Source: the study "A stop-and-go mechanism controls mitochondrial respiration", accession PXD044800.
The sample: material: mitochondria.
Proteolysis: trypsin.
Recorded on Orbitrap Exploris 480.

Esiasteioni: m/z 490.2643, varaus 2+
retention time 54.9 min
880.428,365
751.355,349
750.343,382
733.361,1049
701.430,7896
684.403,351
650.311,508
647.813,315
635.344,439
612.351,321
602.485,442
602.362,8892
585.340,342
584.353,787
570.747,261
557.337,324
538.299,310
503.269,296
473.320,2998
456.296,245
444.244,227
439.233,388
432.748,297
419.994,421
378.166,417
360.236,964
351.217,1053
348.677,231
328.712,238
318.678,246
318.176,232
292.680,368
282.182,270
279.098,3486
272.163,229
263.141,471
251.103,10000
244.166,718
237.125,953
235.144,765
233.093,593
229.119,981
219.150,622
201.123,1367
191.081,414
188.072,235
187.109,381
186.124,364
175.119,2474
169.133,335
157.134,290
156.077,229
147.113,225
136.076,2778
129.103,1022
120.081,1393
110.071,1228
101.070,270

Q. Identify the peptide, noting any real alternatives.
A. DYVELK[Carbamidomethyl]R
P(correct): 90%

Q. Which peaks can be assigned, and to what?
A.
imm Y: 136.076
y1: 175.119
int(VE-28): 201.123
int(VE): 229.119
int(YV-28): 235.144
a2: 251.103
int(YV): 263.141
b2: 279.098
y4-18^2: 292.680
y5^2: 351.217
y2: 360.236
b3: 378.166
y6^2: 432.748
y3-17: 456.296
y3: 473.320
y4-18: 584.353
y4-17: 585.340
y4: 602.362
y5-17: 684.403
y5: 701.430